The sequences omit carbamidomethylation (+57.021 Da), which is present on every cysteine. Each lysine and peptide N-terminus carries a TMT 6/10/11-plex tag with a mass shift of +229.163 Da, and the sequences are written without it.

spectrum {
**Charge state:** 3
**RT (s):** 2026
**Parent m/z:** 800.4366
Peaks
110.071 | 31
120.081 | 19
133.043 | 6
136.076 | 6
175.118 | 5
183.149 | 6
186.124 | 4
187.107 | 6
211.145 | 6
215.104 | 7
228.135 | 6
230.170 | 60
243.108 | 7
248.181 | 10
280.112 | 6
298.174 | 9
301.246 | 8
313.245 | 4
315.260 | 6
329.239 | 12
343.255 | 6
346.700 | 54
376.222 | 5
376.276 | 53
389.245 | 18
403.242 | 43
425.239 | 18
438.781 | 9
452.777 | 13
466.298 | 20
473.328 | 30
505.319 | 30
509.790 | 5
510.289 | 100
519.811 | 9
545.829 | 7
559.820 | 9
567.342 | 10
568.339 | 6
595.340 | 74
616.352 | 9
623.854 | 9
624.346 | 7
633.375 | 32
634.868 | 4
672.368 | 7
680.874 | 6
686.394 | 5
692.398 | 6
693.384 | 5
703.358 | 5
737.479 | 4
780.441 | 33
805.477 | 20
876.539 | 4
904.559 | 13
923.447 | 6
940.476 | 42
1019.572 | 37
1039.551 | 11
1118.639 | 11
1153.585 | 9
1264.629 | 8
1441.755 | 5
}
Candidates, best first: {"VHEPLVDVQNVCFQEK": "probable"}
Elemental formula: C101[13C]8H173N25[15N]2O31S
Error: +6.6 ppm
Share of listed intensity explained: 82%
Backbone bonds with an ion: 15 of 15
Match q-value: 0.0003
Fragment assignments: b7++ = 510.289; b3 = 595.340; whole tag = 230.170; b4++ = 346.700; y1 = 376.276; b5++ = 403.242; y5 = 940.476; b7 = 1019.572; y4 = 780.441; y3 = 633.375; immonium H = 110.071; y2 = 505.319; b2 = 466.298; b5 = 805.477; immonium F = 120.081; internal-PLVD = 425.239; b6++ = 452.777; b1 = 329.239; b8 = 1118.639; y6 = 1039.551; a3 = 567.342; b3++ = 298.174; b9++ = 623.854; y7 = 1153.585; y3-NH3 = 616.352; b8++ = 559.820; y8-NH3 = 1264.629; a1 = 301.246; internal-QN = 243.108; b10-NH3++ = 672.368; internal-VD = 215.104; b10++ = 680.874; internal-VQ = 228.135; internal-PL-CO = 183.149; internal-PL = 211.145; y5-NH3 = 923.447; immonium C(cam) = 133.043; internal-VD-CO = 187.107; b4 = 692.398

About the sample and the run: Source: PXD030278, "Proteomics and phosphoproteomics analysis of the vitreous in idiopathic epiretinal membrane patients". Sample source (organism): Homo sapiens. Recorded for this sample: material: vitreous humor. Digestion of the proteins employed trypsin. Fragmentation was carried out by HCD, with Orbitrap Exploris 480 as the instrument.